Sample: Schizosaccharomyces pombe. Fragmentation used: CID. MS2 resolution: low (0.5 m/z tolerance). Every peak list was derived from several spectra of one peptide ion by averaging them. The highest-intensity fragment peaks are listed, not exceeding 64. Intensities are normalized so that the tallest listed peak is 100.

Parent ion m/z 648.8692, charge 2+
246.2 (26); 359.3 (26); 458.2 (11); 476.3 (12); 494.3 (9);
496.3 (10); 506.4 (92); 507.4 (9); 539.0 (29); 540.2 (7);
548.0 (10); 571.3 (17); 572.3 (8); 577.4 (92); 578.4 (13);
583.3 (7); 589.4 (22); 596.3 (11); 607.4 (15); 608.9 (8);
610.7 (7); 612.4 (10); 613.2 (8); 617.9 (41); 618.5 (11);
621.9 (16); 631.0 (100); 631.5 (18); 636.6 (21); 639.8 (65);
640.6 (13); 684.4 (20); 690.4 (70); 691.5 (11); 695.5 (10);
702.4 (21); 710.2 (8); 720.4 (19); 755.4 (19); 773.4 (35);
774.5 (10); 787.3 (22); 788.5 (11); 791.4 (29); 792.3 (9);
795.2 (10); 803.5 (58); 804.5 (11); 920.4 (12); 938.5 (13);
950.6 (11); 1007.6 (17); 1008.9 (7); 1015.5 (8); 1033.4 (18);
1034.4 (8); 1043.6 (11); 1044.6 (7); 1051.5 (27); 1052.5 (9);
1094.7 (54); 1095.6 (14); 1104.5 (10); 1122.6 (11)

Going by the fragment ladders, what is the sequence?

With m/z 648.8692 and charge 2+, the precursor has a neutral mass of 1295.724 Da.

y series from the C-terminal end, starting value H2O + H+ (19.018):
y2 246.2: +227.2 = a gap that fits A + R, or K/Q + V, or L/I + N (order open)
y3 359.3: +113.1 = L/I
y4 506.4: +147.1 = F
y5 577.4: +71.0 = A
y6 690.4: +113.0 = L/I
y7 803.5: +113.1 = L/I
y8 950.6: +147.1 = F
y9 1007.6: +57.0 = G
y10 1094.7: +87.1 = S
From: last y ion; to: whole peptide (MH+); difference: 202.0 = a gap that fits A + M, or C + V, or D + S, or T + T (order open)

Reading from the N-terminal end, the b series starts at a proton (1.007):
b 494.3: +493.3 = a gap (residues unknown)
b 607.4: +113.1 = L/I
b 720.4: +113.0 = L/I
b 791.4: +71.0 = A
b 938.5: +147.1 = F
b 1051.5: +113.0 = L/I
b 1122.6: +71.1 = A
Going from the last b ion to the whole peptide (MH+ minus water): 156.1 = R

These steps get as far as <gap 202.0>SGFLLAFLAR, leaving the gaps open. Read L as L or I.

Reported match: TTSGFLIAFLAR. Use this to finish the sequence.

Gap 202.0 -> TT (202.095)
Its calculated mass is 1295.724 Da, and the precursor gives 1295.724.

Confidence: 0.99
Peak assignments:
506.4  y4
577.4  y5
690.4  y6
639.8  parent-H2O++
803.5  y7
1094.7  y10
773.4  b8-H2O
791.4  b8
1051.5  b10
359.3  y3
246.2  y2
589.4  b6-H2O or y11-H2O++
702.4  b7-H2O
720.4  b7
1007.6  y9
607.4  b6
1095.6  y10 isotope
578.4  y5 isotope
938.5  b9
920.4  b9-H2O
1122.6  b11
804.5  y7 isotope
950.6  y8
691.5  y6 isotope
548.0  y10++
774.5  b8-H2O isotope
1052.5  b10 isotope
494.3  b5
507.4  y4 isotope
792.3  b8 isotope